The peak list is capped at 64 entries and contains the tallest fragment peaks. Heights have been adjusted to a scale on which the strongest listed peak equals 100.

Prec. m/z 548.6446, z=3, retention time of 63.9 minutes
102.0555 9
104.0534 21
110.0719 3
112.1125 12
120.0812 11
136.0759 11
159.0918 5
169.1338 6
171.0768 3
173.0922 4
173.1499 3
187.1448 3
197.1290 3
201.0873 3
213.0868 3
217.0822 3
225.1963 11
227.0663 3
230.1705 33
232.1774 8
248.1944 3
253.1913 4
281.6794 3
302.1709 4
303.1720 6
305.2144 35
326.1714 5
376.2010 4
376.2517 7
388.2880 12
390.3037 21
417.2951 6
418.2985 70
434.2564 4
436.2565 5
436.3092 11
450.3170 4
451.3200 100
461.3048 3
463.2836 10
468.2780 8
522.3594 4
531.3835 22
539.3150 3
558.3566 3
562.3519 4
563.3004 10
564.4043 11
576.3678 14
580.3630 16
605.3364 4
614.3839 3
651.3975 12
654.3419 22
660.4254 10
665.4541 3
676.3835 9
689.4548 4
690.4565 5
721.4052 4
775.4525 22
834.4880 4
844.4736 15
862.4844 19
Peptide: (+304.21)-LLEDSMAEK(+304.21)
Estimated confidence: confident, 99%
Also possible: none in contention
Calculated monoisotopic mass: 1642.9097 Da
Precursor mass error: +1.4 ppm
Share of listed intensity explained: 55%
Backbone bonds with an ion: 8 of 8
Precursor neutral mass: 1642.912 Da
Order not shown by the fragments: none
Annotation:
imm. E	102.0555
imm. M	104.0534
int AE-CO	173.0922
int AE	201.0873
y2-H2O++	281.6794
tag ion	305.2144
a1	390.3037
b1	418.2985
y1	451.3200
b2	531.3835
y2-H2O	562.3519
y2	580.3630
y3	651.3975
b3	660.4254
b4	775.4525
a5	834.4880
b5-H2O	844.4736
b5	862.4844

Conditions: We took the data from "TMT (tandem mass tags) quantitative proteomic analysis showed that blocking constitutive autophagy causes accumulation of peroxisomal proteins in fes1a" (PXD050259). Sampled organism(s): Arabidopsis thaliana. Experimental condition: material: seedlings; medium: MS solid medium. The sample was digested using trypsin. Acquisition: HCD on Q Exactive HF.